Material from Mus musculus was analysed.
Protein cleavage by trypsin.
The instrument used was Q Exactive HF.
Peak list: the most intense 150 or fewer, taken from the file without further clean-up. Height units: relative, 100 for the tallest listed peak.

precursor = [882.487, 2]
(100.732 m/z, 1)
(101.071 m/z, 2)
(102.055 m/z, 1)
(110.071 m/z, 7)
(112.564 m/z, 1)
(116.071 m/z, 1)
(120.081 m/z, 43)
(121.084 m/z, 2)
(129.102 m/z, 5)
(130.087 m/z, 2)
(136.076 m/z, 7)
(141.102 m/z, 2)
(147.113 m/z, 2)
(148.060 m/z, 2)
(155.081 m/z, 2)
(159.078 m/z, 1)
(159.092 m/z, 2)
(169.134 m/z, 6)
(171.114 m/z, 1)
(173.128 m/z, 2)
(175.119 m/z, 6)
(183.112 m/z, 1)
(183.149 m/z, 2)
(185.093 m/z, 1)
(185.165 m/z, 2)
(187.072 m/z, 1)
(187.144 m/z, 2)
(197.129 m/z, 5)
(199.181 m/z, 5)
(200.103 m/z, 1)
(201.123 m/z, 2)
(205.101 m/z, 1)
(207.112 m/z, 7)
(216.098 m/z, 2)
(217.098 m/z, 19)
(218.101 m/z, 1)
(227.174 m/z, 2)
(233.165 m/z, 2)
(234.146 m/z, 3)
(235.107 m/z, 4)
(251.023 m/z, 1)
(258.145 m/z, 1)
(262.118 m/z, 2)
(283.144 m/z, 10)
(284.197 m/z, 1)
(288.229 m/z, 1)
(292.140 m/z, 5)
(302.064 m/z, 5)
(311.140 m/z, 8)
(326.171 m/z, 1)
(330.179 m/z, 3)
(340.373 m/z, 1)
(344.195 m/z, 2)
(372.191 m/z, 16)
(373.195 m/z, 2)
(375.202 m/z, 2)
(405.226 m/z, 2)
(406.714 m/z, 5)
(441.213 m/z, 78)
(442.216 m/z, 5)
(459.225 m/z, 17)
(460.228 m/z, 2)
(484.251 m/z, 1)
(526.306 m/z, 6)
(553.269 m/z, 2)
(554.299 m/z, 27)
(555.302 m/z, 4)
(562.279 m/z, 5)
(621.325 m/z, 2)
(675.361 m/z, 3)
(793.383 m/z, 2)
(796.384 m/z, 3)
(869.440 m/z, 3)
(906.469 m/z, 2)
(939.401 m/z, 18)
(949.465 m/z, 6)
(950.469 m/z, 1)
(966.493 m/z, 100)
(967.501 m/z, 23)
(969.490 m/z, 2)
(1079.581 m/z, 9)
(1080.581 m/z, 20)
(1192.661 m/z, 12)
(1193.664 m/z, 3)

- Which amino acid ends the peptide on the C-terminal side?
  Arginine [R].

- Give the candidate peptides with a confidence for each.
  [Gln->pyro-Glu]-QIFSLIIPGHINC[Carbamidomethyl]IR, 0.99

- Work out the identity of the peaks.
  y1	175.119
y4	562.279
y5	675.361
y7	869.440
y8	966.493
y9	1079.581
y10	1192.661
b3	372.191
b4	459.225
y8-17	949.465
b2-18	207.112
b4-18	441.213
b5-18	554.299
a2	197.129
a3	344.195
internal PG	155.081
internal SL-28	173.128
internal SL-18	183.112
internal LI-28	199.181
internal SL	201.123
internal FS-18	217.098
internal LI	227.174
internal FS	235.107
internal PGH	292.140
internal IPGH	405.226
Imm-Q	101.071
Imm-H	110.071
Imm-F	120.081
Imm-F 13C	121.084
internal FS-18 13C	218.101
b3 13C	373.195
b4-18 13C	442.216
b4 13C	460.228
b5-18 13C	555.302
y8-17 13C	950.469
y8 13C	967.501
y10 13C	1193.664

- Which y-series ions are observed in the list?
  y1, y4, y5, y7, y8, y9 and y10.

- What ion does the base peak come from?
  That peak, m/z 966.493, is y8: the last 8 residues (PGHINCIR), charge 1+.

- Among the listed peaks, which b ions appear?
  b3 and b4.